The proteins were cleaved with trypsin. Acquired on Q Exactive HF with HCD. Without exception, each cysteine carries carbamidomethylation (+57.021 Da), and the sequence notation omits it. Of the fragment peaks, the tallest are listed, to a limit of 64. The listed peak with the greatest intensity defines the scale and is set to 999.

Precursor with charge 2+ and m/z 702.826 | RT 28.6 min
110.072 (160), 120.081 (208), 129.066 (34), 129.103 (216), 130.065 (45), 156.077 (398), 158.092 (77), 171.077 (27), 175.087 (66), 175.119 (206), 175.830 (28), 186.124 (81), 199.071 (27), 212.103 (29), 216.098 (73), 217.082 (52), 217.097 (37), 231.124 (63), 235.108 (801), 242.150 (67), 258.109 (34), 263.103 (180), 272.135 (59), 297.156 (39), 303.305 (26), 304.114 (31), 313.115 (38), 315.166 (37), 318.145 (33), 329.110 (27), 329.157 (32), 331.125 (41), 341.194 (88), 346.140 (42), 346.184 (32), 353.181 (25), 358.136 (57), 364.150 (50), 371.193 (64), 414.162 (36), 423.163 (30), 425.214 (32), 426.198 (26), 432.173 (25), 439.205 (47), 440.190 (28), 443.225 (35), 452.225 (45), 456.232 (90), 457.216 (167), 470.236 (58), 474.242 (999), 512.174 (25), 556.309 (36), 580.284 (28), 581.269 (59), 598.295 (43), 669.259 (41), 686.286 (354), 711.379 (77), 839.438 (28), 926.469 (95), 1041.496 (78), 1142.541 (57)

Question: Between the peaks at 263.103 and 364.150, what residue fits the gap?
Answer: Spacing 101.047 -> threonine (T), residue mass 101.048.

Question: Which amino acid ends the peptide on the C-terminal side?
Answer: H, that is, histidine.

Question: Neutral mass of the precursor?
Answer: First m/z − 1.00728, then × 2: 1403.637 Da.

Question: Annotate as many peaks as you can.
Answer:
y1: 156.077
y3: 341.194
y4: 470.236
y5: 598.295
y6: 711.379
y7: 839.438
y8: 926.469
y9: 1041.496
y10: 1142.541
b2: 263.103
b3: 364.150
y4-H2O: 452.225
y5-H2O: 580.284
y5-NH3: 581.269
b3-H2O: 346.140
a2: 235.108
GK internal: 186.124
TD-H2O internal: 199.071
SQ internal: 216.098
TD internal: 217.082
QL internal: 242.150
QE internal: 258.109
EGK-H2O internal: 297.156
TDS internal: 304.114
DSQ-H2O internal: 313.115
EGK internal: 315.166
DSQ internal: 331.125
LQE-H2O internal: 353.181
LQE internal: 371.193
TDSQ internal: 432.173
QEGK internal: 443.225
imm H: 110.072
imm F: 120.081

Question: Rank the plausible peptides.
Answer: DFTDSQLQEGKH (99%)

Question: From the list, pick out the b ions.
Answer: b2 and b3.